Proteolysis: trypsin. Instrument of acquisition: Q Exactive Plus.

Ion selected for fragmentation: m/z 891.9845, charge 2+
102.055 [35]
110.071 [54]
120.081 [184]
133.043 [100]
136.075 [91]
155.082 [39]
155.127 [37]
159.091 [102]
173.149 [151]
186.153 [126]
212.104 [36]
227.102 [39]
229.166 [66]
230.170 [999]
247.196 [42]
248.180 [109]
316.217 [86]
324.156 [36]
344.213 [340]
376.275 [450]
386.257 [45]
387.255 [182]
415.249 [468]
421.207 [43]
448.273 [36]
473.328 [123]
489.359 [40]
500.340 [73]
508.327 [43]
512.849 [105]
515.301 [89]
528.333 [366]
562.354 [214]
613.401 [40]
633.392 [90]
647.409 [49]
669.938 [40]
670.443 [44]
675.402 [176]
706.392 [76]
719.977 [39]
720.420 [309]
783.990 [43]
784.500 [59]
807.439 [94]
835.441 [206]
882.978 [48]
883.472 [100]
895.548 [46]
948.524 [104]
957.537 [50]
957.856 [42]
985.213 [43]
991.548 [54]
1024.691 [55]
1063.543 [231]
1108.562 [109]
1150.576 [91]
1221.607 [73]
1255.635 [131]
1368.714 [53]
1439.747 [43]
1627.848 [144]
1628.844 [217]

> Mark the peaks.
F immonium 120.081
C(cam) immonium 133.043
W immonium 159.091
tag ion 230.170
a1 316.217
b1 344.213
y1 376.275
a2 387.255
b2 415.249
a3 500.340
b3 528.333
y2 562.354
y3 633.392
a4 647.409
b4 675.402
y4 720.420
precursor-H2O²⁺ 882.978
precursor-NH3²⁺ 883.472
b6 948.524
b7 1063.543
y7 1108.562
b8 1150.576
b9 1221.607
y8 1255.635
y9 1368.714
y10 1439.747

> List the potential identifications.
{"(tmt)-NALFC(cam)LDSAWK(tmt)": "99%"}

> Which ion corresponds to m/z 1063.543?
The peak at m/z 1063.543 belongs to b7, i.e. the first 7 residues (NALFCLD), charge 1+.

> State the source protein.
Alpha-2-macroglobulin (A2M, Q7SIH1), residues 1160 to 1170.